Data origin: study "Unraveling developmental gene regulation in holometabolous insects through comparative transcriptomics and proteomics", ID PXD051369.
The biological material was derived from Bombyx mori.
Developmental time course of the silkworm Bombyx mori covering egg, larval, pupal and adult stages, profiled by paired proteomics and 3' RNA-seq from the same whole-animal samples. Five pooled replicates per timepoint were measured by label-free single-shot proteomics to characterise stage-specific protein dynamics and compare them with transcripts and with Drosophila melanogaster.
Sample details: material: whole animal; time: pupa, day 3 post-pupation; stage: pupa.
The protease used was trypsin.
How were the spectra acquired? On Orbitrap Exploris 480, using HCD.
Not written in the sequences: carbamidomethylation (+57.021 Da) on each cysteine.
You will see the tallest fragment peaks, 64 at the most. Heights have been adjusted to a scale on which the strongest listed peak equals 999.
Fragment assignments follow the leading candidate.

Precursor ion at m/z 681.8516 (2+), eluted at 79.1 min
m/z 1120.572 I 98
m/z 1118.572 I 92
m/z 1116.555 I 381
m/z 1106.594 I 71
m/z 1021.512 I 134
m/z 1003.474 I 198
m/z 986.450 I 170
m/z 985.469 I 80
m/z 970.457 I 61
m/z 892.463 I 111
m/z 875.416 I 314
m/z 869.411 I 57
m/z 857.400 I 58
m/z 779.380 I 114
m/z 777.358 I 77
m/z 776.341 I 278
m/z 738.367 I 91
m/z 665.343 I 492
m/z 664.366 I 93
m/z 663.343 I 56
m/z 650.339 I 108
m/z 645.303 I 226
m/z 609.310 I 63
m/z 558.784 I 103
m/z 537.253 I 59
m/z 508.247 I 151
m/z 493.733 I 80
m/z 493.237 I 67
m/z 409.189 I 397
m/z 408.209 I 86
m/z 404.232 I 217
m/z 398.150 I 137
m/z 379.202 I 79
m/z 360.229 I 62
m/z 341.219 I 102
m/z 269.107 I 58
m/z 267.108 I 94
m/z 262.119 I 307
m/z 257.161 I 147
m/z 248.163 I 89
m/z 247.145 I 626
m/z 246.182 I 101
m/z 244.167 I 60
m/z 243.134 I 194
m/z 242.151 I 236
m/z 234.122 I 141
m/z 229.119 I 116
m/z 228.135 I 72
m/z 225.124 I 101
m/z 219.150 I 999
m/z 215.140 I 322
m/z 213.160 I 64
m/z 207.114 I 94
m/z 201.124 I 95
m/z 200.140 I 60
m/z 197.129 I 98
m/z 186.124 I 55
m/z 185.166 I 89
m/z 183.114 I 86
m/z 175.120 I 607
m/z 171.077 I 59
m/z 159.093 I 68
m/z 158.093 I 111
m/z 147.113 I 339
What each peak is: {"y1 +K": 147.113, "y4 +SSS": 408.209, "y5 +E": 537.253, "y6 +L": 650.339, "y7 +E": 779.380, "y8 +L": 892.463, "y9 +E": 1021.512, "y10 +V": 1120.572, "b2 +EL": 243.134, "b2-H2O": 225.124, "a2": 215.140}
Top candidate: ELVELELESSSK - firm
PTMs: none
Theoretical neutral mass: 1361.6926 Da
Bond coverage: 8 of 11
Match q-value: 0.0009